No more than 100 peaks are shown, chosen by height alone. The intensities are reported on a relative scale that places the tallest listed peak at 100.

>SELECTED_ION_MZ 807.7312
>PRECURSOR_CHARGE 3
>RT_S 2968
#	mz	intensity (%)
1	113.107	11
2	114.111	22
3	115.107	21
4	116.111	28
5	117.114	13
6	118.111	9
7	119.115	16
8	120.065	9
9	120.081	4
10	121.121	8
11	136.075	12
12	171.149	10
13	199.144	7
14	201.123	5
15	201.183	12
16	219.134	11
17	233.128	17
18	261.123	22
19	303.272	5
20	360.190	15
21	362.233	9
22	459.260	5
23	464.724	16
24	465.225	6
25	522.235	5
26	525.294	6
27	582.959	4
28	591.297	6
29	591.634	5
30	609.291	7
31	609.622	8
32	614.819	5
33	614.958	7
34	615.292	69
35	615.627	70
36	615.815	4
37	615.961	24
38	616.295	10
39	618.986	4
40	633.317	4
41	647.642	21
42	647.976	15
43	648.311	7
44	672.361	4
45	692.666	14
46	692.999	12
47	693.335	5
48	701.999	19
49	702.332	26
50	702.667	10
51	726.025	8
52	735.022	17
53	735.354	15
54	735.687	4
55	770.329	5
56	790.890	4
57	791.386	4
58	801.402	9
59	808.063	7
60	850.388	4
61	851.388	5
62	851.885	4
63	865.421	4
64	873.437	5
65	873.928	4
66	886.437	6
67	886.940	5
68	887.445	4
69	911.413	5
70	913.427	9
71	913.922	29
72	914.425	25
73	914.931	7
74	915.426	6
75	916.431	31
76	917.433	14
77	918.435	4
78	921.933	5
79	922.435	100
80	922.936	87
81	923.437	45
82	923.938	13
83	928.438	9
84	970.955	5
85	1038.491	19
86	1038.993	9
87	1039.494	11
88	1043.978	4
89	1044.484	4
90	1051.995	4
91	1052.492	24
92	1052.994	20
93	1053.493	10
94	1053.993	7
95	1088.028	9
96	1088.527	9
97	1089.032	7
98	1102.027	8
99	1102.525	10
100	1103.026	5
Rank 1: (+304.21)-GYFEDRRPASNMDPYVVT, very high, 99%
Mass error: -0.8 ppm | Bond coverage: 10 of 17 | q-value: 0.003 | Cleavage: one end was not made by the enzyme
Fragment ions:
113.107	tag reporter
114.111	tag reporter
115.107	tag reporter
116.111	tag reporter
117.114	tag reporter
118.111	tag reporter
119.115	tag reporter
121.121	tag reporter
136.075	immonium Y
201.123	y(2)-H2O
219.134	y(2)
360.190	internal PYV
362.233	b(1)
459.260	internal PYVV
525.294	b(2)
614.819	b(7)²⁺
672.361	b(3)
790.890	b(11)-NH3²⁺
791.386	b(11)-NH3²⁺ iso1
801.402	b(4)
913.427	b(13)-H2O²⁺
913.922	b(13)-NH3²⁺
914.425	b(13)-NH3²⁺ iso1
914.931	b(13)-NH3²⁺ iso2
915.426	b(13)-NH3²⁺ iso3
916.431	b(5)
917.433	b(5) iso1
918.435	b(5) iso2
922.435	b(13)²⁺
922.936	b(13)²⁺ iso1
923.437	b(13)²⁺ iso2
923.938	b(13)²⁺ iso3
970.955	b(14)²⁺
1043.978	b(15)-NH3²⁺
1044.484	b(15)-NH3²⁺ iso1
1052.492	b(15)²⁺
1052.994	b(15)²⁺ iso1
1053.493	b(15)²⁺ iso2
1053.993	b(15)²⁺ iso3
1102.027	b(16)²⁺
1102.525	b(16)²⁺ iso1
1103.026	b(16)²⁺ iso2

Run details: Organism of origin: Triticum aestivum. Enzyme: trypsin. MS used: Q Exactive HF.